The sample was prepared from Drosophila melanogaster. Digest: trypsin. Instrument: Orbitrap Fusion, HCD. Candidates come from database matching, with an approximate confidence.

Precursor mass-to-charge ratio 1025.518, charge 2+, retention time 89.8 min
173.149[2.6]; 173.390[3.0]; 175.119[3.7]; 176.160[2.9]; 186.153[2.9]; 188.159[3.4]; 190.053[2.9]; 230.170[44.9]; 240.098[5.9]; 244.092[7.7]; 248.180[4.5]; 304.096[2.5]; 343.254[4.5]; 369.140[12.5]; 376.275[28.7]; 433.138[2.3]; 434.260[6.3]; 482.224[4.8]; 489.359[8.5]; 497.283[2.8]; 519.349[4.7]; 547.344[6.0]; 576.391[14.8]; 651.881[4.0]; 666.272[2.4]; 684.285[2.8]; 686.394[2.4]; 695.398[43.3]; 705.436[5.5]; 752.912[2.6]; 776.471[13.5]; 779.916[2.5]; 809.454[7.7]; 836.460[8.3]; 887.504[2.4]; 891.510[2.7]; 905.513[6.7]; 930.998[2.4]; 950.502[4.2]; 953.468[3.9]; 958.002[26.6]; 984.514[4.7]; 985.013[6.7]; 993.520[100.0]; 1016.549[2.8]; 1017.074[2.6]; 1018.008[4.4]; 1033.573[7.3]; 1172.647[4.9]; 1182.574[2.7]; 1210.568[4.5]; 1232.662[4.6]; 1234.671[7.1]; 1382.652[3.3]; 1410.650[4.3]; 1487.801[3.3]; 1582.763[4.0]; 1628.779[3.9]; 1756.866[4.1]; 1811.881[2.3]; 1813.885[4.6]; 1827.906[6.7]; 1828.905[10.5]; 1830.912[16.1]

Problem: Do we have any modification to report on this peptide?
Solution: Yes, list acetylation on the N-terminus, oxidation on M1 and a TMT 6/10/11-plex tag on K15.

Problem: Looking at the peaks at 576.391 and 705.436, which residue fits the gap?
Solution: Peak-to-peak difference 129.045; matches glutamate (E), residue mass 129.043.

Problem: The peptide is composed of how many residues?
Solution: Residues: 15.

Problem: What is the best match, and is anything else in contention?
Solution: [Acetyl]-M[Oxidation]NELDSLRQEAESLK[TMT6plex], probability 99%

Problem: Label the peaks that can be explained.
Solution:
190.053 b1
230.170 whole tag
240.098 b2-CH4SO
304.096 b2
369.140 b3-CH4SO
376.275 y1
433.138 b3
482.224 b4-CH4SO
489.359 y2
576.391 y3
651.881 y9^2+
684.285 b6-CH4SO
686.394 y10-H2O^2+
695.398 y10^2+
705.436 y4
752.912 y11^2+
776.471 y5
809.454 y12^2+
887.504 y6-H2O
905.513 y6
930.998 y14^2+
953.468 b8-CH4SO
993.520 parent-CH4SO^2+
1016.549 y7-NH3
1033.573 y7
1172.647 y8-NH3
1210.568 b10-CH4SO
1410.650 b12-CH4SO
1487.801 y11-NH3

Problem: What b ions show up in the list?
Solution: b1, b2 and b3.

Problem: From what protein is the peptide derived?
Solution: Guanine nucleotide-binding protein subunit beta-1 (Gbeta13F, P26308), residues 1 to 15.

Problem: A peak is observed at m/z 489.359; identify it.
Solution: The signal at m/z 489.359 is annotated y2: the last 2 residues (LK), charge 1+.